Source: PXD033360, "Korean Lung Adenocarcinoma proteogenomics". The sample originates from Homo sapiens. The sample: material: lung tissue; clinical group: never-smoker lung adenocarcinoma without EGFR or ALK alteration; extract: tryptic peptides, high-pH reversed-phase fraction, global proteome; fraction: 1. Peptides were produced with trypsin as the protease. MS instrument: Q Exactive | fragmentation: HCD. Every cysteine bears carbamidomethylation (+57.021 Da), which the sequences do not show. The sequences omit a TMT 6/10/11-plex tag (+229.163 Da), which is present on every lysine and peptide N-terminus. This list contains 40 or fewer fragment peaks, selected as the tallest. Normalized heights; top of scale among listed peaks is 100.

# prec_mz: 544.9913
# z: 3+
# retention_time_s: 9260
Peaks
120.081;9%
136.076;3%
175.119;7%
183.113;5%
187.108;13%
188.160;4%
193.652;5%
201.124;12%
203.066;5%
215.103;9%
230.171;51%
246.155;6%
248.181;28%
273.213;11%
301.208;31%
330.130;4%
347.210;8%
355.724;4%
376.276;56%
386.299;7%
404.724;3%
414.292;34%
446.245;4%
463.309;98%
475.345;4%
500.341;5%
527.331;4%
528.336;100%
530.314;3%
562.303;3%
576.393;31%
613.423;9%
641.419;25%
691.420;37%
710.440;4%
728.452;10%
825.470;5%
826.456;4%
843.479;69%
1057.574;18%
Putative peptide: AINLSDVDLSK
Confidence: almost certain, 99%
Alternatives: none
PTMs: only the fixed ones | Chemical formula: C66[13C]8H127N15[15N]2O23 | Precursor mass error: +1.3 ppm | Explained intensity: 87% | Cleavages seen: 10 of 10 | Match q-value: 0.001 | Source protein: Tumor necrosis factor receptor superfamily member 6 (FAS, P25445) | Observed mass: 1631.952 Da | Peptide ends: one end was not made by the enzyme
Peaks accounted for:
internal LS-H2O 183.113
internal DV-CO 187.108
internal LS 201.124
internal SD 203.066
internal DV 215.103
intact tag 230.171
a1 273.213
b1 301.208
internal DVD 330.130
y1 376.276
a2 386.299
b2 414.292
y2 463.309
a3 500.341
b3 528.336
y3 576.393
a4 613.423
b4 641.419
y4 691.420
b5-H2O 710.440
b5 728.452
b6-H2O 825.470
b6-NH3 826.456
b6 843.479
b8 1057.574